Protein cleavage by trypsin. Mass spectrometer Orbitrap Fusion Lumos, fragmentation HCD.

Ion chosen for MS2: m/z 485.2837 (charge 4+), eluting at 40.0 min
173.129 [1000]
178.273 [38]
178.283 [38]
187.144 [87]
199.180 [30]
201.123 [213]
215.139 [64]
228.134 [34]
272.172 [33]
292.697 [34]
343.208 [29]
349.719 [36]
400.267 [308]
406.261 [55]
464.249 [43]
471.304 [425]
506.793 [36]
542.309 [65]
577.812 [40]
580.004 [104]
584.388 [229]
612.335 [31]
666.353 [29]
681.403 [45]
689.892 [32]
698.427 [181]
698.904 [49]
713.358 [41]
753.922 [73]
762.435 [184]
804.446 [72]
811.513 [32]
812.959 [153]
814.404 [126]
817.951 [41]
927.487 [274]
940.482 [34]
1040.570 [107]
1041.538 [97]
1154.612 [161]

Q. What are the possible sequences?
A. SLLTQLRAEDLNIAPRK
P(correct): 99%
Lower-ranked matches: none

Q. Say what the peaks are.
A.
* 173.129 = a2+
* 187.144 = LT-CO internal
* 201.123 = b2+
* 215.139 = LT internal
* 228.134 = LN internal
* 292.697 = y5++
* 349.719 = y6++
* 400.267 = y3+
* 406.261 = y7++
* 471.304 = y4+
* 506.793 = b9++
* 542.309 = y14+++
* 580.004 = y15+++
* 584.388 = y5+
* 612.335 = b11-NH3++
* 681.403 = y6-NH3+
* 689.892 = y12-NH3++
* 698.427 = y6+
* 753.922 = y13-NH3++
* 762.435 = y13++
* 804.446 = y14-NH3++
* 811.513 = y7+
* 812.959 = y14++

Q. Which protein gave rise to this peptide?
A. 2-aminoethanethiol dioxygenase (ADO, Q96SZ5, Homo sapiens), residues 56 to 72.

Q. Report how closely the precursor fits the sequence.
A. The theoretical m/z is 485.2837, which gives an error of -0.1 ppm.

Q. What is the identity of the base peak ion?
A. m/z: 173.129 | Ion: a2+ | Description: the first 2 residues (SL), charge 1+, minus CO

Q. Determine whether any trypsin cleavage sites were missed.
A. Missed cleavage count: 2; located after R7 and R16.